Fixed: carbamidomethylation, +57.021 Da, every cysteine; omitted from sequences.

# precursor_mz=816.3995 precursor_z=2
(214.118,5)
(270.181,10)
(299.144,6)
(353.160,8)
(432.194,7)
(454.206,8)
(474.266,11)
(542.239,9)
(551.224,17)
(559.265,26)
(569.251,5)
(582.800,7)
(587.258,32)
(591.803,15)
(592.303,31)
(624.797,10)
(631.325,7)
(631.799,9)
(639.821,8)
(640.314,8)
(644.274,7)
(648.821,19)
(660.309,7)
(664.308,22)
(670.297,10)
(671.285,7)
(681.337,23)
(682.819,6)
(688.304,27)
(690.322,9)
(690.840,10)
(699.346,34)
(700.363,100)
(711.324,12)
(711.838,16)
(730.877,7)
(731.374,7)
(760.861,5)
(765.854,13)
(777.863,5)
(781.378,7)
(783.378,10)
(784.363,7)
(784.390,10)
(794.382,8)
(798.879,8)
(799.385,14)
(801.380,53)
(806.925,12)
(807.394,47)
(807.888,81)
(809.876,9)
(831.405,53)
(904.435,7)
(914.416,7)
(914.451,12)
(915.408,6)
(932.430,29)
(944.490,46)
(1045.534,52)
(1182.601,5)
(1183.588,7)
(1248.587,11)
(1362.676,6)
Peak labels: y4 (474.266) | y6 (700.363) | y7 (831.405) | y8 (944.490) | y9 (1045.534) | y10 (1182.601) | y10^2 (591.803) | y11^2 (648.821) | y12^2 (699.346) | b5 (587.258) | b6 (688.304) | b7 (801.380) | b8 (932.430) | y10-H2O^2 (582.800) | y11-H2O^2 (639.821) | y11-NH3^2 (640.314) | y12-NH3^2 (690.840) | b4-H2O (432.194) | b5-H2O (569.251) | b6-H2O (670.297) | b6-NH3 (671.285) | b7-H2O (783.378) | b7-NH3 (784.363) | b8-H2O (914.416) | b8-NH3 (915.408) | a5 (559.265) | a6 (660.309) | a8 (904.435) | prec-H2O^2 (807.394) | prec-NH3^2 (807.888) | internal TNH (353.160) | internal TNHT (454.206)
Suggested sequence: AYTNHTLMPEAVER - firm
Mods: none
Molecular formula: C70H110N20O23S
Error: +4.4 ppm
Cleavages seen: 8 of 13
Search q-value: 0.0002
Specificity: one end was not made by the enzyme
Residues the ladder does not order: A1-Y2, P9-E10, A11-R14

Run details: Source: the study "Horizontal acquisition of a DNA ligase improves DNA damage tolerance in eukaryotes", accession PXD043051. The biological source of the sample is Adineta vaga. Sample details: material: whole animal soluble protein extract. Digestion of the proteins employed trypsin. What were the spectra measured on? timsTOF Pro.